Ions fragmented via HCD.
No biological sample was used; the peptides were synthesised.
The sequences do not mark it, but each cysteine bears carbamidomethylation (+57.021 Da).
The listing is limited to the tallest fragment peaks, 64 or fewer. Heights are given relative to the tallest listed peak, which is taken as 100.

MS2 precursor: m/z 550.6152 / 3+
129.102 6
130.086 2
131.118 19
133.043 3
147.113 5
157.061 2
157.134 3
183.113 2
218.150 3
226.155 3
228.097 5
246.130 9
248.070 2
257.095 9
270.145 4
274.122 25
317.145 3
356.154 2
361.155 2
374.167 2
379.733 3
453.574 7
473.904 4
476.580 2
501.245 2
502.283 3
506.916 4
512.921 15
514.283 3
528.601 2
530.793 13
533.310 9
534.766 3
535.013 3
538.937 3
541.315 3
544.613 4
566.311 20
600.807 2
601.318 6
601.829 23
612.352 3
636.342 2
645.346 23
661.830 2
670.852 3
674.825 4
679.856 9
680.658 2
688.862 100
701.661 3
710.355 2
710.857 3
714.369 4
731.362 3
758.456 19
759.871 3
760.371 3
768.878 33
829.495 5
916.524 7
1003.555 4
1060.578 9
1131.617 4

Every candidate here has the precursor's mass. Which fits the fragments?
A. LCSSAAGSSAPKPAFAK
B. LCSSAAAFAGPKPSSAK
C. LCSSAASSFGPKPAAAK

A
Number of matched b and y ions: 20 for A, 12 for B and 12 for C.

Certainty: almost certain
Fragment ions: 147.113 -> y1 | 218.150 -> y2 | 183.113 -> y3++ | 533.310 -> y5 | 758.456 -> y7 | 379.733 -> y7++ | 829.495 -> y8 | 916.524 -> y9 | 1003.555 -> y10 | 502.283 -> y10++ | 1060.578 -> y11 | 530.793 -> y11++ | 1131.617 -> y12 | 566.311 -> y12++ | 601.829 -> y13++ | 645.346 -> y14++ | 688.862 -> y15++ | 768.878 -> y16++ | 512.921 -> y16+++ | 274.122 -> b2 | 361.155 -> b3 | 129.102 -> y1-H2O | 130.086 -> y1-NH3 | 636.342 -> y14-H2O++ | 679.856 -> y15-H2O++ | 759.871 -> y16-H2O++ | 760.371 -> y16-NH3++ | 246.130 -> a2 | 544.613 -> precursor-H2O+++ | 226.155 -> int PK | 248.070 -> int CS | 317.145 -> int SSAA | 541.315 -> int PKPAF | 612.352 -> int PKPAFA | 133.043 -> imm(C(cam))